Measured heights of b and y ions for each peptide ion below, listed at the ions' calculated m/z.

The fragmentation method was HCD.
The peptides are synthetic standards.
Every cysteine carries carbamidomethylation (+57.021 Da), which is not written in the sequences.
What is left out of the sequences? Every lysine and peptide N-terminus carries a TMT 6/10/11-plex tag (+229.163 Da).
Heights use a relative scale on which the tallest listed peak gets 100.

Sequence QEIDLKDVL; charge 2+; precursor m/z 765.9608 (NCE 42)
<pre>
231.1703  15 (y2)
358.2288  55 (b1)
487.2714  71 (b2)
593.3658  8 (b6++)
600.3555  24 (b3)
650.8793  70 (b7++)
700.4135  8 (b8++)
703.4551  23 (y4)
715.3824  100 (b4)
816.5392  34 (y5)
828.4664  20 (b5)
931.5662  14 (y6)
1044.6503  9 (y7)
1173.6929  10 (y8)
</pre>

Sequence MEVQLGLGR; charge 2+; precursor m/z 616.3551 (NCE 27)
<pre>
175.1190  86 (y1)
232.1404  14 (y2)
361.2107  48 (b1)
402.2459  21 (y4)
490.2533  76 (b2)
515.3300  21 (y5)
589.3217  46 (b3)
643.3886  35 (y6)
717.3802  87 (b4)
742.4570  81 (y7)
830.4644  60 (b5)
871.4996  79 (y8)
887.4858  100 (b6)
1000.5699  64 (b7)
1057.5913  65 (b8)
</pre>

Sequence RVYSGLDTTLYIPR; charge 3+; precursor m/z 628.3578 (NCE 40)
<pre>
175.1190  91 (y1)
193.6393  10 (b1++)
243.1735  3 (b2++)
272.1717  40 (y2)
324.7052  4 (b3++)
368.2212  8 (b4++)
385.2558  17 (y3)
386.2713  8 (b1)
396.7319  16 (b5++)
453.2740  10 (b6++)
510.7874  100 (b7++)
548.3191  62 (y4)
561.3113  16 (b8++)
611.8351  30 (b9++)
648.4031  3 (b3)
661.4032  48 (y5)
668.3771  13 (b10++)
735.4351  5 (b4)
749.9088  4 (b11++)
762.4509  26 (y6)
792.4565  17 (b5)
863.4985  47 (y7)
905.5406  4 (b6)
978.5255  21 (y8)
1020.5676  21 (b7)
1121.6152  4 (b8)
1148.6310  3 (y10)
1222.6630  6 (b9)
1235.6631  3 (y11)
1335.7469  3 (b10)
</pre>

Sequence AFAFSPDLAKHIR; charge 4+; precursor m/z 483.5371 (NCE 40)
<pre>
175.1190  22 (y1)
288.2030  5 (y2)
301.2073  29 (b1)
322.8852  1 (y6+++)
391.7635  6 (y4++)
393.5784  4 (y8+++)
425.2619  6 (y3)
427.2821  14 (y5++)
448.2757  62 (b2)
483.8241  49 (y6++)
519.3129  100 (b3)
541.3376  37 (y7++)
589.8640  47 (y8++)
633.3800  10 (y9++)
666.3813  31 (b4)
753.4133  5 (b5)
853.5569  2 (y5)
966.6410  1 (y6)
1081.6680  1 (y7)
</pre>

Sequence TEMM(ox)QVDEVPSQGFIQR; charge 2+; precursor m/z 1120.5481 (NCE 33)
<pre>
175.1190  27 (y1)
303.1775  7 (y2)
331.2179  17 (b1)
416.2616  7 (y3)
460.2605  47 (b2)
563.3300  10 (y4)
591.3010  23 (b3)
620.3515  17 (y5)
738.3364  13 (b4)
835.4421  10 (y7)
866.3950  13 (b5)
932.4948  100 (y8)
965.4634  13 (b6)
1031.5632  33 (y9)
1160.6058  50 (y10)
1209.5328  10 (b8)
1275.6328  13 (y11)
1308.6013  17 (b9)
1374.7012  13 (y12)
</pre>

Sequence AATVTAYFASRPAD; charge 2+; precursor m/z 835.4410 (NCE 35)
<pre>
205.0819  5 (y2)
301.2073  100 (b1)
302.1347  8 (y3)
372.2444  69 (b2)
473.2921  78 (b3)
572.3605  51 (b4)
616.3049  14 (y6)
673.4082  49 (b5)
733.4037  7 (b12++)
997.4738  17 (y9)
1054.5770  19 (b8)
1098.5215  21 (y10)
1197.5898  13 (y11)
1298.6376  21 (y12)
1369.6747  22 (y13)
</pre>

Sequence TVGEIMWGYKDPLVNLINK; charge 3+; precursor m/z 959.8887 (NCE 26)
<pre>
812.4521  12 (b10++)
830.5297  6 (y5)
869.9656  100 (b11++)
975.0340  6 (b13++)
1024.5682  12 (b14++)
1139.7350  38 (y8)
1194.6737  6 (b17++)
1224.6899  6 (y17++)
</pre>